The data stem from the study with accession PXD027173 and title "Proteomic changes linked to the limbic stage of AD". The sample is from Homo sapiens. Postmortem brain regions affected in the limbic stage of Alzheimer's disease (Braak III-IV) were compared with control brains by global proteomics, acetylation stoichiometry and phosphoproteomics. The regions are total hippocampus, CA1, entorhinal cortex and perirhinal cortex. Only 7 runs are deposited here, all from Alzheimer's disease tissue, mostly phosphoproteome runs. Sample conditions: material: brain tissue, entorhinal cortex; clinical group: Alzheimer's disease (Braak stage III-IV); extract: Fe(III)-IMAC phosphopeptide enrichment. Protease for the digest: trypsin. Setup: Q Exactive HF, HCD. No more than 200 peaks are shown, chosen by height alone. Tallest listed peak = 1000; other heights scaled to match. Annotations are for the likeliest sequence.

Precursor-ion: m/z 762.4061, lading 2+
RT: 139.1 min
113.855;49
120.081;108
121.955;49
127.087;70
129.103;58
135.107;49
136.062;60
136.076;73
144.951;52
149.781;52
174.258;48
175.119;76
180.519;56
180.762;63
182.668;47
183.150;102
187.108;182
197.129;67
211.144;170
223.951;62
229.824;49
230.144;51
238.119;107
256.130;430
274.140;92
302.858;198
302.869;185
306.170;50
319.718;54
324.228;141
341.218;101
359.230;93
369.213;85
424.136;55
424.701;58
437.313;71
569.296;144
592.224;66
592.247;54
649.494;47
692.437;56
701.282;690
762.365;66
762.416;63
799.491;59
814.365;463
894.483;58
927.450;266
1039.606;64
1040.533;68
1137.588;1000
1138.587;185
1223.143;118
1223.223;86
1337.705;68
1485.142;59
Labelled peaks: y1+ 175.119; y4+ 701.282; y5+ 814.365; y6+ 927.450; y7+ 1040.533; y8+ 1137.588; y8++ 569.296; y10+ 1337.705; b2+ 187.108; b3+ 274.140; b3-H2O+ 256.130; b4-H2O+ 369.213; b7-H2O+ 692.437; LP-CO internal 183.150; LP internal 211.144; LPL internal 324.228; LPLL internal 437.313; immonium Y 136.076; y8+ isotope 1138.587
Interpretation: VSSLPLLLPY[Phospho]WR, confident
Formula: C71H111N16O19P | Calculated monoisotopic mass: 1522.7949 Da | Precursor mass error: +1.8 ppm | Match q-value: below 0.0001 | Precursor neutral mass: 1522.798 Da | Residues whose order the peaks leave open: V1-S2, P9-W11